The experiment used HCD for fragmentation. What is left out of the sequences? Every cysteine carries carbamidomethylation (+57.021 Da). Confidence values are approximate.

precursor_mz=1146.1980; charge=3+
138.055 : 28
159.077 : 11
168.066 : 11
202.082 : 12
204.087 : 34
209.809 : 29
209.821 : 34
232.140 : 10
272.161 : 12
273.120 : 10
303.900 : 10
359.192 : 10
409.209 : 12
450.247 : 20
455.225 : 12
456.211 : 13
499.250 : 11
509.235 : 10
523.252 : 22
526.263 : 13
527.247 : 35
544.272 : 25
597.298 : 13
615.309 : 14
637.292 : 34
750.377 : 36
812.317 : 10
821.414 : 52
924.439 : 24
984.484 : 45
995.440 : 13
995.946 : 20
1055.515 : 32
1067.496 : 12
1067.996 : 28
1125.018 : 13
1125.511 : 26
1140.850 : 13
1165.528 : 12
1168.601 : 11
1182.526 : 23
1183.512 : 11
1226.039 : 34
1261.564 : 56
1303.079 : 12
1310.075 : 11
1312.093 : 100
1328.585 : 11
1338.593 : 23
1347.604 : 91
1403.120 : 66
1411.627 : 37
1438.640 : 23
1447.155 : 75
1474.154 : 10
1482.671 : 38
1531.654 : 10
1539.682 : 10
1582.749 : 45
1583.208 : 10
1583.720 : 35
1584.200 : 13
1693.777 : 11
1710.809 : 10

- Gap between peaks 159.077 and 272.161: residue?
  The match is leucine or isoleucine (L/I): gap 113.084, residue mass 113.084.

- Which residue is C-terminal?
  K (lysine).

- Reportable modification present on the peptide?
  Modifications to report: none.

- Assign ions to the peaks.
  159.08 b2; 202.08 SN internal; 272.16 b3; 273.12 SNA internal; 359.19 b4; 409.21 y3; 455.23 b5-H2O; 456.21 b5-NH3; 523.25 y4; 526.26 b6-H2O; 527.25 b6-NH3; 544.27 b6; 597.30 b7-H2O; 615.31 b7; 637.29 y5; 750.38 y6; 821.41 y7; 924.44 y18(2+); 984.48 y8; 1055.52 y9; 1067.50 y21(2+); 1068.00 y21(2+) isotope; 1125.02 y22(2+); 1125.51 y22(2+) isotope; 1168.60 y10; 1182.53 y23(2+); 1226.04 y24(2+); 1261.56 y25(2+); 1303.08 y26-H2O(2+); 1312.09 y26(2+); 1338.59 y27-H2O(2+); 1347.60 y27(2+); 1403.12 y28-NH3(2+); 1411.63 y28(2+); 1438.64 y29-NH3(2+); 1447.16 y29(2+); 1474.15 y30-NH3(2+); 1482.67 y30(2+); 1539.68 y31(2+); 1582.75 y16; 1583.21 y32(2+); 1583.72 y32(2+) isotope; 1693.78 y17-NH3; 1710.81 y17

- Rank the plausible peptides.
  TGISNAAQATASDDASQHQGGGGGELAYALNNFDK - 99%

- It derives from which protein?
  Catenin alpha-1 (CTNNA1, P35221), residues 253 to 287.

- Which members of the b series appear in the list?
  b2, b3, b4, b6 and b7.

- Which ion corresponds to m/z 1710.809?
  For m/z 1710.809, the assignment is y17: the last 17 residues (QGGGGGELAYALNNFDK), charge 1+.